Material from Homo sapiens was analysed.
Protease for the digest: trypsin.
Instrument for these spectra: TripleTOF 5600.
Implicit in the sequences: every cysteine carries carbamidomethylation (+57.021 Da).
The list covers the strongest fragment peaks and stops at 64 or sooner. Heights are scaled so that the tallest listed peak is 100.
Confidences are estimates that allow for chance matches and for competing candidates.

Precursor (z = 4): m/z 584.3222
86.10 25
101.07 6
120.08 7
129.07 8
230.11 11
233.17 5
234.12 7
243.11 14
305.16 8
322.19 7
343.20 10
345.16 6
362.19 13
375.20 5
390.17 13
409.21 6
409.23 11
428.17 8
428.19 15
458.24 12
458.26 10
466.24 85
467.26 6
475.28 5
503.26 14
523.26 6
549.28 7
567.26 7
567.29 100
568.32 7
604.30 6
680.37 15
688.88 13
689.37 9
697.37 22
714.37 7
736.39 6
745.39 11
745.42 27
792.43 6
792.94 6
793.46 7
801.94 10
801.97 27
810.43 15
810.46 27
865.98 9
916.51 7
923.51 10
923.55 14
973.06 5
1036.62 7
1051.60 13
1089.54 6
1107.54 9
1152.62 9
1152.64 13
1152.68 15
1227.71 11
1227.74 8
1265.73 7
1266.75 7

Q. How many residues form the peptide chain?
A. Length: 22 residues.

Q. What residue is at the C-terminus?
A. Arginine, symbol R.

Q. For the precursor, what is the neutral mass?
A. With 1.00728 as the proton mass, (m/z − 1.00728) × 4 = 2333.260 Da.

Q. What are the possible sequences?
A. GANFLTQILLRPGASDLTGSFR
Estimated probability: 0.99

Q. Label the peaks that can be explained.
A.
| m/z | ion |
|---|---|
| 86.10 | L/I immonium |
| 101.07 | a2 |
| 120.08 | F immonium |
| 129.07 | b2 |
| 230.11 | int. TQ |
| 243.11 | b3 |
| 305.16 | y2-17 |
| 322.19 | y2 |
| 343.20 | int. LTQ |
| 390.17 | b4 |
| 409.21 | y3 |
| 466.24 | y4 |
| 503.26 | b5 |
| 549.28 | y5-18 |
| 567.29 | y5 |
| 604.30 | b6 |
| 680.37 | y6 |
| 714.37 | b7-18 |
| 736.39 | y14-18^2 |
| 745.42 | y14^2 |
| 792.94 | y15-18^2 |
| 801.94 | y15^2 |
| 865.98 | y16^2 |
| 916.51 | y17^2 |
| 973.06 | y18^2 |
| 1089.54 | y11-18 |
| 1107.54 | y11 |
| 1227.71 | b11 |

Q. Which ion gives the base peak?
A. The ion observed at m/z 567.29 is y5. It represents the last 5 residues (TGSFR), charge 1+.

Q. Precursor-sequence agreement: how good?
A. m/z calculated: 584.3196. Resulting error: +4.5 ppm.